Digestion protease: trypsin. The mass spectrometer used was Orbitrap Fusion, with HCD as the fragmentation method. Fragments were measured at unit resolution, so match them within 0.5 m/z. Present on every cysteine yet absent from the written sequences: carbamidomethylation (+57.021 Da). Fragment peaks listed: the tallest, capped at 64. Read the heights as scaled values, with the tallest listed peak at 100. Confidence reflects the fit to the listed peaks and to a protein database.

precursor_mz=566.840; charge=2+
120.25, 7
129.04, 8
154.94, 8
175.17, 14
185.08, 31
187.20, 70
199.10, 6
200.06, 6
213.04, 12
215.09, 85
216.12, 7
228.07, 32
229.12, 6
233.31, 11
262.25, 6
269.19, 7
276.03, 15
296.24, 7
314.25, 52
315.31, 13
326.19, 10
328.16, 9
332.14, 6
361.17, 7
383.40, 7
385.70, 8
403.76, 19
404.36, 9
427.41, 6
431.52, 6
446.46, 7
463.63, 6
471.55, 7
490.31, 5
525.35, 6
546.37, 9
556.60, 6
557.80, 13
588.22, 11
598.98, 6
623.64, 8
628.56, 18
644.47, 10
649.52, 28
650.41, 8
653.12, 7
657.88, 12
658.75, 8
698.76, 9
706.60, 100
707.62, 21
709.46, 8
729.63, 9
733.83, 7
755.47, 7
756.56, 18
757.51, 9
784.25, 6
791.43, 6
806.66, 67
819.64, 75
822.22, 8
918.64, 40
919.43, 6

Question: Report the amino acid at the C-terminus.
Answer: Residue: arginine (R).

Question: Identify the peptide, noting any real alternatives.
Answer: TLVLGPYLTR
Assignment confidence: confident, 99%

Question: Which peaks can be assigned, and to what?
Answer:
mz,ion
175.17,y1 +R
276.03,y2 +T
649.52,y5 +PYL
706.60,y6 +G
819.64,y7 +L
918.64,y8 +V
215.09,b2 +TL
314.25,b3 +V
427.41,b4 +L
296.24,b3-18
187.20,a2
557.80,precursor-18^2
650.41,y5 isotope
707.62,y6 isotope

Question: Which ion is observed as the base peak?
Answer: The ion y6 gives the peak at m/z 706.60; it corresponds to the last 6 residues (GPYLTR), charge 1+.

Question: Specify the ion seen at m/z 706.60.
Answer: mz=706.60; ion=y6; description=the last 6 residues (GPYLTR), charge 1+

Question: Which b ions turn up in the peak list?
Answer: b2, b3 and b4.